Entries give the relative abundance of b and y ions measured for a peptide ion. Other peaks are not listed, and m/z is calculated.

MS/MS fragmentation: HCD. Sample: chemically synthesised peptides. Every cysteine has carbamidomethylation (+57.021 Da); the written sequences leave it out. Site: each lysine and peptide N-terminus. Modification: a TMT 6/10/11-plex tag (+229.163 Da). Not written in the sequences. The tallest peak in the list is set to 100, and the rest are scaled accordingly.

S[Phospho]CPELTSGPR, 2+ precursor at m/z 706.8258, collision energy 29
175.119 17 y1
272.172 17 y2
329.193 22 y3
397.169 91 b1
416.225 15 y4
517.273 17 y5
557.199 16 b2
630.357 43 y6
759.400 5 y7
783.295 27 b4
856.452 100 y8
896.379 14 b5
997.426 4 b6
1016.483 84 y9

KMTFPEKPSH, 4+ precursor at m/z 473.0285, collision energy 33
156.077 85 y1
243.109 10 y2
294.218 10 b1 2+
340.162 21 y3
349.213 3 y4 2+
359.738 4 b2 2+
410.262 19 b3 2+
462.261 5 y6 2+
483.796 29 b4 2+
517.318 100 b7 3+
532.322 2 b5 2+
549.668 5 b8 3+
578.679 41 b9 3+
596.844 16 b6 2+
697.419 8 y4
775.473 2 b7 2+
923.515 3 y6
966.585 2 b4

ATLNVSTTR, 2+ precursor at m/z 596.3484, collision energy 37
175.119 49 y1
276.167 12 y2
301.207 27 b1
377.214 5 y3
402.255 29 b2
464.246 9 y4
515.339 28 b3
563.315 8 y5
629.382 100 b4
677.358 15 y6
728.450 34 b5
790.442 15 y7
815.482 24 b6
891.489 32 y8
916.530 9 b7